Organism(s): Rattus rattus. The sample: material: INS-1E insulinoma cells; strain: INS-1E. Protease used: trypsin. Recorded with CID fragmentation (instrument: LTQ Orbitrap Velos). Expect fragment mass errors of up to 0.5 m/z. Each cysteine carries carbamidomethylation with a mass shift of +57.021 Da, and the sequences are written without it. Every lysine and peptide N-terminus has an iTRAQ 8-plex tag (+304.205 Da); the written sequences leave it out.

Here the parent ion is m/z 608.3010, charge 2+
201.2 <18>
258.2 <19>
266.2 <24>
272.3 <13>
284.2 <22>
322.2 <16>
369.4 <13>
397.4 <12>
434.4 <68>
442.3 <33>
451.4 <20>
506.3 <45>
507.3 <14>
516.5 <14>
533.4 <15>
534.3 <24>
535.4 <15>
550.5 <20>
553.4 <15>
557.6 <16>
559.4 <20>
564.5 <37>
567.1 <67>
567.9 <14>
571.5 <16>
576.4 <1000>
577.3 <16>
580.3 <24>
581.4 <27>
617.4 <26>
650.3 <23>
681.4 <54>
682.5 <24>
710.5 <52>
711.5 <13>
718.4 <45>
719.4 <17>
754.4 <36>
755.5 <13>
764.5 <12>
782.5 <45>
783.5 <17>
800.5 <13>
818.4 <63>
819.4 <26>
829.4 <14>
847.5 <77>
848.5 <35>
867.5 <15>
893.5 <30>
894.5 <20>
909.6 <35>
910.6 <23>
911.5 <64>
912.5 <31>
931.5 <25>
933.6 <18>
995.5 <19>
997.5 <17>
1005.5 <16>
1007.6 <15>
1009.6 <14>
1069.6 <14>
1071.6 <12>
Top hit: EFEM(ox)SPR
Match confidence: 0.90
Mods: oxidation on M4
Calculated monoisotopic mass: 1214.5908 Da
Error: -2.8 ppm
Explained intensity: 12%
Bonds covered: 3 of 6
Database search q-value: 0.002
Source protein: FYVE, RhoGEF and PH domain containing 6 (Fgd6, A0A0G2K7L6)
Residues: 972-978
Neutral mass: 1214.587 Da
Order taken from the database: M4-R7
Ions assigned:
y4 506.3
y6 782.5
b1 434.4
b2 581.4
b3 710.5
y5-H2O 617.4
y4+i 507.3
b3+i 711.5
y6+i 783.5